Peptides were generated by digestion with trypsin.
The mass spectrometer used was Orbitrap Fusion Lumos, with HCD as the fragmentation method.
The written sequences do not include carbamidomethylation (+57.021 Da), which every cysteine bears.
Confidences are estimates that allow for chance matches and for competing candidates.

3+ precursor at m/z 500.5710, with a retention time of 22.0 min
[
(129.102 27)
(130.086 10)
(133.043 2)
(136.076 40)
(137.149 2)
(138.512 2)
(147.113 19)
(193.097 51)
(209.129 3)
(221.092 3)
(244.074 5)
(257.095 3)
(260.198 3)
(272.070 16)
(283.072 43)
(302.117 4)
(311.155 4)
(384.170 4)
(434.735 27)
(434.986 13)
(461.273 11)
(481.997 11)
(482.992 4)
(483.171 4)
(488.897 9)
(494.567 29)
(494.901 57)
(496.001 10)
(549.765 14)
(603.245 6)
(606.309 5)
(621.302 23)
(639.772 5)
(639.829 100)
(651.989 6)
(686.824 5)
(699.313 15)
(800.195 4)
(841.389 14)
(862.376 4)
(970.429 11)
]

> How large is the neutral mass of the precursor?
1498.691 Da, found by subtracting 1.00728 from the m/z and multiplying the difference by 3.

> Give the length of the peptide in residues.
Its length is 12 residues.

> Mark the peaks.
129.102: y1-H2O, 130.086: y1-NH3, 133.043: imm. C(cam), 136.076: imm. Y, 147.113: y1, 193.097: internal-GY-CO, 221.092: internal-GY, 260.198: y2, 272.070: b2-NH3, 311.155: y5++, 384.170: b3-H2O, 461.273: y4, 494.567: p-H2O+++, 494.901: p-NH3+++, 549.765: y9++, 606.309: y10++, 621.302: y5, 699.313: b6-NH3, 841.389: y7, 862.376: b7-NH3, 970.429: y8

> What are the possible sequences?
QCLKEGYCNSLK
Match probability: 99%

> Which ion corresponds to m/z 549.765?
You are looking at y9++ at m/z 549.765, which corresponds to the last 9 residues (KEGYCNSLK), charge 2+.

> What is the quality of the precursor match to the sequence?
The m/z calculates to 500.5709, so the error is +0.2 ppm.

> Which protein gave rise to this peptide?
Cytochrome c oxidase assembly factor 5 (COA5, Q86WW8), residues 40 to 51.